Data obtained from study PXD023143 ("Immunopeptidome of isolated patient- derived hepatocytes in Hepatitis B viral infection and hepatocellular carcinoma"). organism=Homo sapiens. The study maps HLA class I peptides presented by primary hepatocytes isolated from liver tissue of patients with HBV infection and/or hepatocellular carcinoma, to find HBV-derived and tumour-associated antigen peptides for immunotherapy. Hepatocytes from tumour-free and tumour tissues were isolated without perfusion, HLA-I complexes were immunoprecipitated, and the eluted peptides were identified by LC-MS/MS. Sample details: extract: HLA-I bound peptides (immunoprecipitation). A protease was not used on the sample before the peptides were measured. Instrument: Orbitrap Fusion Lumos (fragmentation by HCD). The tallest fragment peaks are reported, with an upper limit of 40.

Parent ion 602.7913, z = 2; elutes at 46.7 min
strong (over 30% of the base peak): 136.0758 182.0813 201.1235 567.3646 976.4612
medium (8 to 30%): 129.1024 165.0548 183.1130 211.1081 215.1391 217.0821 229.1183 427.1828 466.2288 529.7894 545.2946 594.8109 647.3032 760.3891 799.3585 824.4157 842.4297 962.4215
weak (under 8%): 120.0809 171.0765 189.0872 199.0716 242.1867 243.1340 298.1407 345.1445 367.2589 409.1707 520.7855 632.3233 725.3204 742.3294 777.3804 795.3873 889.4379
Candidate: EVSEIKSSYY
Probability correct: 99%
Modifications: none
Formula: C54H81N11O20
Calculated monoisotopic mass: 1203.5659 Da
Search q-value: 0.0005
From protein: 2-oxoadipate dehydrogenase complex component E1 (DHTKD1, Q96HY7)
Residues: 476-485
Species: Homo sapiens
Fragment ions:
mz,ion
136.0758,immonium Y
182.0813,y1
189.0872,internal-SE-CO
199.0716,internal-SE-H2O
201.1235,a2
211.1081,b2-H2O
215.1391,internal-EI-CO
217.0821,internal-SE
229.1183,b2
242.1867,internal-IK
243.1340,internal-EI
298.1407,b3-H2O
345.1445,y2
427.1828,b4-H2O
466.2288,internal-KSSY
647.3032,y5
760.3891,y6
842.4297,b8-H2O
889.4379,y7
976.4612,y8